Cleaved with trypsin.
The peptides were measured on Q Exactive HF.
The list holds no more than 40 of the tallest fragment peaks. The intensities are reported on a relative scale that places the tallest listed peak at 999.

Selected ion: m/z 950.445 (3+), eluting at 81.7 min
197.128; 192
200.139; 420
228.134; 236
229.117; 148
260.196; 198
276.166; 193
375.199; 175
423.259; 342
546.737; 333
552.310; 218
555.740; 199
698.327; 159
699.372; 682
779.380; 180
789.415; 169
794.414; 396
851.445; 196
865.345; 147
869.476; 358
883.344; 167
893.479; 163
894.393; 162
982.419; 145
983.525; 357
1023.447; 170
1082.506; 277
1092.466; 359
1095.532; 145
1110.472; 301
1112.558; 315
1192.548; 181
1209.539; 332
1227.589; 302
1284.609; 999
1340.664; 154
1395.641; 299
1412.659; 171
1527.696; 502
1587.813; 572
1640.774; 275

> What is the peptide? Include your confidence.
NIKM[Oxidation]EFDESVLDQGDENGIFEYIK 99%

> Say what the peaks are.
[(200.139, "a2"), (228.134, "b2"), (229.117, "internal LD"), (260.196, "y2"), (423.259, "y3"), (546.737, "b9-H2O^2"), (552.310, "y4"), (555.740, "b9^2"), (698.327, "y12-NH3^2"), (699.372, "y5"), (779.380, "b6"), (869.476, "y7"), (894.393, "b7"), (982.419, "b17-NH3^2"), (983.525, "y8"), (1023.447, "b8"), (1092.466, "b9-H2O"), (1095.532, "y9-NH3"), (1110.472, "b9"), (1112.558, "y9"), (1209.539, "b10"), (1227.589, "y10"), (1284.609, "y11"), (1395.641, "y12-NH3"), (1412.659, "y12"), (1527.696, "y13"), (1640.774, "y14")]

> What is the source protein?
Apolipophorins (100120378, A0A7M7G5E8), residues 1714 to 1737.

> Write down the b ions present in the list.
b2, b6, b7, b8, b9 and b10.

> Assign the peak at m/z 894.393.
Ion: b7. m/z: 894.393. Corresponds to the first 7 residues (NIKMEFD), charge 1+.

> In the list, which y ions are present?
y2, y3, y4, y5, y7, y8, y9, y10, y11, y12, y13 and y14.